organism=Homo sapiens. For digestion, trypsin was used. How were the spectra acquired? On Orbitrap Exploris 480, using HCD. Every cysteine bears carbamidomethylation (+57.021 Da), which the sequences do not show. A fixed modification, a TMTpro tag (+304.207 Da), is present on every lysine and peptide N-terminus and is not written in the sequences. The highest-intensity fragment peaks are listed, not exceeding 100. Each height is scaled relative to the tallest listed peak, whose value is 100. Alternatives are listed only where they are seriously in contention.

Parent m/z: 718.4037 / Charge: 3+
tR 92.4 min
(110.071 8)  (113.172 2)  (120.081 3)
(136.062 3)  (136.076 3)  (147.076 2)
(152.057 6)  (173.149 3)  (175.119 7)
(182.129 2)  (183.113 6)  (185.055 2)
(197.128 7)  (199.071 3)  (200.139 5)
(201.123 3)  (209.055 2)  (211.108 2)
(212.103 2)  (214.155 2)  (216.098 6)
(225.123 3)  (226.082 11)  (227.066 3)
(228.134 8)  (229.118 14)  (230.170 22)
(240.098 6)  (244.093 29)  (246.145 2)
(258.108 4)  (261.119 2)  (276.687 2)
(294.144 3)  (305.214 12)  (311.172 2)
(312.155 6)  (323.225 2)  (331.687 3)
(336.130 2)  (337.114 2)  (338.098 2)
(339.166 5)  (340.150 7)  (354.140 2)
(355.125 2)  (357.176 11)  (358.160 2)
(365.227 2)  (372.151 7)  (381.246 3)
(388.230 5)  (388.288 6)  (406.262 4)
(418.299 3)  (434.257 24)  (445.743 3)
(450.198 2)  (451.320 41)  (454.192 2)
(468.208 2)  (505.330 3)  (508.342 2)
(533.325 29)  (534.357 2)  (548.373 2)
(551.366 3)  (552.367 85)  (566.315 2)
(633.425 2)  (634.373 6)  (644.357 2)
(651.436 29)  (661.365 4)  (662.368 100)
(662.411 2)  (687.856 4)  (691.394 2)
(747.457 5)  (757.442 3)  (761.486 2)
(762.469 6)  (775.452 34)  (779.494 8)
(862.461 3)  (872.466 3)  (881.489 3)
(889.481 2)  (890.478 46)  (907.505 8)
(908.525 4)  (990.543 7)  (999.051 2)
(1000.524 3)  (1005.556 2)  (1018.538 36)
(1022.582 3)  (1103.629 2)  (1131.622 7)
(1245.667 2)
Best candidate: EVEIDQLNEQVTK 99%
Modified residues: only the fixed ones; Monoisotopic mass: 2152.1873 Da; Precursor mass error: +0.9 ppm; Bond coverage: 12 of 12; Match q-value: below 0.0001; Protein's organism: Homo sapiens; Order not shown by the fragments: none
Ion assignments: b3 662.368, y2 552.367, b5 890.478, y1 451.320, b6 1018.538, b4 775.452, internal DQ 244.093, b2 533.325, y3 651.436, b1 434.257, internal VE 229.118, cleaved tag 305.214, internal IDQ 357.176, y4 779.494, internal LN 228.134, internal EID-H2O 340.150, a6 990.543, internal NEQ 372.151, b7 1131.622, a3 634.373, y4-NH3 762.469, internal EQ-H2O 240.098, internal DQ-CO 216.098, internal VT-H2O 183.113, internal LN-CO 200.139, a4 747.457, internal EQ 258.108, a1 406.262, a2 505.330, b4-H2O 757.442, b5-H2O 872.466, y6 1022.582, y4-H2O 2+ 381.246, internal VT 201.123, b6-H2O 1000.524, internal EID 358.160, internal NEQ-H2O 354.140, y2-H2O 534.357, y2 2+ 276.687, b8 1245.667, internal VE-H2O 211.108, y4-H2O 761.486, b3-H2O 644.357, y3-H2O 633.425, y6-NH3 1005.556, a7 1103.629